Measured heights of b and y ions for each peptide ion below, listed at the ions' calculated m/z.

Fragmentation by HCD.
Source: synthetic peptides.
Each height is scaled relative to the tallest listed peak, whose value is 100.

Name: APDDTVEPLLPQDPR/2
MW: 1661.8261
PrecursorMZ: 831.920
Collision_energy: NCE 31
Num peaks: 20
169.097 3 b2
175.119 4 y1
272.172 100 y2
284.124 3 b3
399.151 8 b4
500.199 7 b5
599.267 5 b6
612.310 31 y5
725.394 5 y6
728.310 10 b7
825.362 1 b8
838.478 3 y7
935.531 53 y8
938.447 2 b9
1051.531 5 b10
1064.573 21 y9
1163.642 9 y10
1264.690 3 y11
1379.717 2 y12
1494.743 3 y13

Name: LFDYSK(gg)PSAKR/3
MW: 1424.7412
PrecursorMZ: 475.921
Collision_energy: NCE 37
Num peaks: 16
175.119 12 y1
261.160 3 b2
279.672 2 y5 2+
303.214 2 y2
374.251 2 y3
376.187 2 b3
400.741 5 y6 2+
444.257 5 y7 2+
461.283 6 y4
525.788 3 y8 2+
558.336 100 y5
583.302 2 y9 2+
800.474 9 y6
887.506 18 y7
1050.569 4 y8
1165.596 2 y9

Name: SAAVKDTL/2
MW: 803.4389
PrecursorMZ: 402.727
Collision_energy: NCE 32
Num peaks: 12
132.102 15 y1
159.076 100 b2
230.114 22 b3
233.150 5 y2
288.174 1 y5 2+
329.182 3 b4
476.271 86 y4
572.304 5 b6
575.340 37 y5
646.377 48 y6
673.352 4 b7
717.414 3 y7

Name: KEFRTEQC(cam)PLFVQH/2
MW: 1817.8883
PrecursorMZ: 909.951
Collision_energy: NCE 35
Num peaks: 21
156.077 100 y1
284.135 13 y2
383.204 13 y3
405.213 1 b3
460.235 2 b7 2+
530.272 9 y4
540.251 18 b8 2+
561.314 5 b4
588.777 16 b9 2+
645.319 30 b10 2+
718.853 18 b11 2+
740.409 4 y6
768.387 5 b12 2+
781.383 2 y12 2+
791.405 8 b6
832.417 3 b13 2+
919.463 8 b7
1079.494 7 b8
1289.631 9 b10
1436.699 7 b11
1535.767 3 b12

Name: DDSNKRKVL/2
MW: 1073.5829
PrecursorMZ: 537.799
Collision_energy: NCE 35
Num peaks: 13
132.102 8 y1
231.061 39 b2
231.170 13 y2
318.093 7 b3
359.265 10 y3
422.717 33 b7 2+
422.772 100 y7 2+
472.251 78 b8 2+
480.285 93 y8 2+
515.366 24 y4
643.461 31 y5
716.332 9 b6
757.504 22 y6